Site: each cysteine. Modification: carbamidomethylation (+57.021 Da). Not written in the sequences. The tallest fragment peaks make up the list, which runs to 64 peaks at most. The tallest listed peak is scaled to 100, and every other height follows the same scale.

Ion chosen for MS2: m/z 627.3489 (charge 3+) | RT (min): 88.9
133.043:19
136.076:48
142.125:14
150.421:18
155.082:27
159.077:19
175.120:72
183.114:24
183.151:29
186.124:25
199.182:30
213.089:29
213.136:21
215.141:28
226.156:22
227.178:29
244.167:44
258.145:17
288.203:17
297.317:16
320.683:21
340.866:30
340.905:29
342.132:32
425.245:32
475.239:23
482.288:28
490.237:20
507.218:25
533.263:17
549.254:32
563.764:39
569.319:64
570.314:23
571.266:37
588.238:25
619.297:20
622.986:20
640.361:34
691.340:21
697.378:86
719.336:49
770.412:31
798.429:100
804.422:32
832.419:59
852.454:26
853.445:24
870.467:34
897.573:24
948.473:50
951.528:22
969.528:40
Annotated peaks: y1 (175.120); y2 (288.203); y3++ (213.136); y4 (482.288); y5 (569.319); y6 (640.361); y6++ (320.683); y7 (697.378); y8 (798.429); b4 (425.245); b8 (870.467); b9 (969.528); y15-NH3++ (770.412); b8-H2O (852.454); b8-NH3 (853.445); b9-H2O (951.528); a2 (183.114)
Interpretation: [Gln->pyro-Glu]-QVLTSEKTVLTGASGHLR
ID confidence: very high, 99%
Close rivals: none close
PTMs: cyclisation to pyroglutamate on the N-terminus
Bonds covered: 11 of 17
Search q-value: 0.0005
Observed mass: 1879.025 Da
Residues whose order the peaks leave open: Q1-T4, S5-T8

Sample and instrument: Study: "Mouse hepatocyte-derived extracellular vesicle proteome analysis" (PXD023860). Organism of origin: Mus musculus. Recorded for this sample: strain: AML12; material: extracellular vesicles from hepatocyte conditioned medium; genotype: wild type; medium: serum-free medium; time: 48 h conditioning; extract: ultracentrifugation EV pellet. Proteins were proteolysed with trypsin. The instrument used was Q Exactive.